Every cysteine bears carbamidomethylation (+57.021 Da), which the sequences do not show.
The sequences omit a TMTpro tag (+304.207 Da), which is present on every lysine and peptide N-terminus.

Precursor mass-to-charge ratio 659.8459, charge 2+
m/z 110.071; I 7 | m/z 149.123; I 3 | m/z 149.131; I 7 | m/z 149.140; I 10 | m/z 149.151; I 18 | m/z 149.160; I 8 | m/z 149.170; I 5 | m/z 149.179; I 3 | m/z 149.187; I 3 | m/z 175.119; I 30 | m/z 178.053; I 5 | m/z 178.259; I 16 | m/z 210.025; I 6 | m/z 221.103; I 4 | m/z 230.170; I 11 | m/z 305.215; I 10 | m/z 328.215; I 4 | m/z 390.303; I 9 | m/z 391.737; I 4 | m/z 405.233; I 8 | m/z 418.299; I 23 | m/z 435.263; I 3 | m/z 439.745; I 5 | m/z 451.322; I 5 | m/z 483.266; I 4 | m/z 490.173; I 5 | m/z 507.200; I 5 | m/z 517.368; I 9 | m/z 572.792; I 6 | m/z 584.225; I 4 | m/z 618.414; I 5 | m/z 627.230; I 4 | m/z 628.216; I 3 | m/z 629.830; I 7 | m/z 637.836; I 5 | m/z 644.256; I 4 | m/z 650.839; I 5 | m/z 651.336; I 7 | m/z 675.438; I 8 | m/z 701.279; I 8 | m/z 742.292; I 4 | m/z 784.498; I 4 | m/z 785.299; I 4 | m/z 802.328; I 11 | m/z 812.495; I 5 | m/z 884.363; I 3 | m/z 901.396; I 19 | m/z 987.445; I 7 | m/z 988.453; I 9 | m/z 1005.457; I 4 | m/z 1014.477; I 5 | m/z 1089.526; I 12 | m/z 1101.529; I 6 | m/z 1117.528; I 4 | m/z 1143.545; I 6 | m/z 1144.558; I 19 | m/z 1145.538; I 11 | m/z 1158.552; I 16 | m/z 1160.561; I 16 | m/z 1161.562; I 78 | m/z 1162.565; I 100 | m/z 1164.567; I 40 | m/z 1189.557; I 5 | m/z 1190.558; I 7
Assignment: LVTGHGCDR [confident]
Precursor error: -0.9 ppm; Cleavages seen: 7 of 8; Protein: Laminin subunit beta-2 (Lamb2, Q61292); Measured neutral mass: 1317.677 Da; Residues the ladder does not order: C7-D8
Labelled peaks:
110.071 → immonium H
175.119 → y1+
305.215 → whole tag
390.303 → a1+
418.299 → b1+
435.263 → b6++
490.173 → y4-NH3+
507.200 → y4+
517.368 → b2+
572.792 → b8++
618.414 → b3+
627.230 → y5-NH3+
644.256 → y5+
650.839 → prec-H2O++
651.336 → prec-NH3++
675.438 → b4+
701.279 → y6+
784.498 → a5+
785.299 → y7-NH3+
802.328 → y7+
812.495 → b5+
884.363 → y8-NH3+
901.396 → y8+

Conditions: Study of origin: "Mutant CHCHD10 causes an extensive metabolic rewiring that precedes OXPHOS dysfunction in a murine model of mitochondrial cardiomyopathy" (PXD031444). Organism: Mus musculus. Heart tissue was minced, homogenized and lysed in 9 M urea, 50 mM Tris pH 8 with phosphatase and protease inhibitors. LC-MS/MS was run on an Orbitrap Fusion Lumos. Conditions of this sample: material: heart. The digestion used trypsin. Fragment spectra were generated by HCD and measured on Orbitrap Fusion Lumos.